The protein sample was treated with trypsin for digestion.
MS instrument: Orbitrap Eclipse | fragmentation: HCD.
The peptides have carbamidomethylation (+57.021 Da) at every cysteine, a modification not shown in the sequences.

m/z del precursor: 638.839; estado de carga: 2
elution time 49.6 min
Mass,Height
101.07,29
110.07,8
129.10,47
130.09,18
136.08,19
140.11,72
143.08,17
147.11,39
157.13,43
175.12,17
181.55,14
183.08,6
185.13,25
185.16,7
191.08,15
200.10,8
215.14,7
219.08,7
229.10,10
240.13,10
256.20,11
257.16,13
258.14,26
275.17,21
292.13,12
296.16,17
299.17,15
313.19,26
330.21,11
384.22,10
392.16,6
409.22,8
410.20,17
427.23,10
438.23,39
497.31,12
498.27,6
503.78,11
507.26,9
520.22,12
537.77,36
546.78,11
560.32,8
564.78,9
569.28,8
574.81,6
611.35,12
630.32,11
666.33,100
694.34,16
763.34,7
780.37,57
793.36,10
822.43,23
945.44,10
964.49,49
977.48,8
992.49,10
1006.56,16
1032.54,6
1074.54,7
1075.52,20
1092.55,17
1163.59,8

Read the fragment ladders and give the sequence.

The precursor, m/z 638.839 with charge state 2+, has neutral mass 1275.663 Da.

y fragments, read from the C-terminus, starting with one water and one proton (19.018):
y1 147.11: +128.09 = K
y2 275.17: +128.06 = Q
y3 438.23: +163.06 = Y
y4 569.28: +131.05 = M
y5 666.33: +97.05 = P
y6 780.37: +114.04 = N
y? 964.49: +184.12 = a gap that may be A + L/I (this step gives no order)
y? 1092.55: +128.06 = Q
y? 1163.59: +71.04 = A
The whole peptide (MH+) lies 113.08 above the last y ion, matching L/I

Series: b; read from: N-terminus; start: a proton (1.007):
b2 185.13: +184.12 = a gap that may be A + L/I (this step gives no order)
b3 313.19: +128.06 = Q
b? 497.31: +184.12 = a gap that may be A + L/I (this step gives no order)
b? 611.35: +114.04 = N

Putting the steps together: LAQ[gap 184.12]NPMYQK. This is not a full sequence. L = Leu or Ile.

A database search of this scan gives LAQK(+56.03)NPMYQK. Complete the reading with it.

K(+56.03) accounts for the 184.12 gap (calc. 184.121).
Its calculated mass is 1275.665 Da, and the precursor gives 1275.663.

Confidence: fairly confident, 90%
Fragment assignments: {"147.11": "y1", "275.17": "y2", "438.23": "y3", "569.28": "y4", "666.33": "y5", "780.37": "y6", "964.49": "y7", "1092.55": "y8", "546.78": "y8²⁺", "1163.59": "y9", "185.13": "b2", "313.19": "b3", "497.31": "b4", "611.35": "b5", "129.10": "y1-H2O", "130.09": "y1-NH3", "257.16": "y2-H2O", "258.14": "y2-NH3", "763.34": "y6-NH3", "1075.52": "y8-NH3", "296.16": "b3-NH3", "157.13": "a2", "630.32": "prec-NH3²⁺", "200.10": "internal-AQ", "229.10": "internal-PM", "292.13": "internal-YQ", "299.17": "internal-K(+56.03)N", "384.22": "internal-AQK(+56.03)", "392.16": "internal-PMY", "427.23": "internal-QK(+56.03)N", "498.27": "internal-AQK(+56.03)N", "520.22": "internal-PMYQ", "101.07": "immonium Q", "136.08": "immonium Y"}